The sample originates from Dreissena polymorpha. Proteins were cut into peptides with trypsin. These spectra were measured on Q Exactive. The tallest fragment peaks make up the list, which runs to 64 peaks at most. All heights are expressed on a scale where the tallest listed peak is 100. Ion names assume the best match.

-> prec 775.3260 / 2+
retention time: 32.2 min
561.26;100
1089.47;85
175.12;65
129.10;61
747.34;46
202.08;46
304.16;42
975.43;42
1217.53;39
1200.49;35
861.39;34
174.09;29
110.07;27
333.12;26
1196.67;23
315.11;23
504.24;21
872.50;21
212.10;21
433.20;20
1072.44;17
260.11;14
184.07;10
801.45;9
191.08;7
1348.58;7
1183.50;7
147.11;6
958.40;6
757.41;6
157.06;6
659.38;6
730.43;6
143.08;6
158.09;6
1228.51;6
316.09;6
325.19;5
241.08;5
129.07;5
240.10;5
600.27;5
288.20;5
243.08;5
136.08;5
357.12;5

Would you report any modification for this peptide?
No modification to report.

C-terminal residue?
It is arginine (R).

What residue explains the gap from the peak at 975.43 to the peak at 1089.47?
The two peaks differ by 114.04; this matches asparagine (N), residue mass 114.04.

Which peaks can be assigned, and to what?
- 129.07: internal GA
- 158.09: y1-NH3
- 174.09: a2
- 175.12: y1
- 184.07: b2-H2O
- 202.08: b2
- 260.11: internal MQ
- 304.16: y2
- 315.11: b3-H2O
- 316.09: b3-NH3
- 333.12: b3
- 433.20: y3
- 504.24: y4
- 561.26: y5
- 747.34: y6
- 861.39: y7
- 958.40: y8-NH3
- 975.43: y8
- 1072.44: y9-NH3
- 1089.47: y9
- 1200.49: y10-NH3
- 1217.53: y10
- 1348.58: y11

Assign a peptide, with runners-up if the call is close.
NSMQNNNWGAEER - 0.99

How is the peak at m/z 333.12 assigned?
The signal at m/z 333.12 is annotated b3: the first 3 residues (NSM), charge 1+.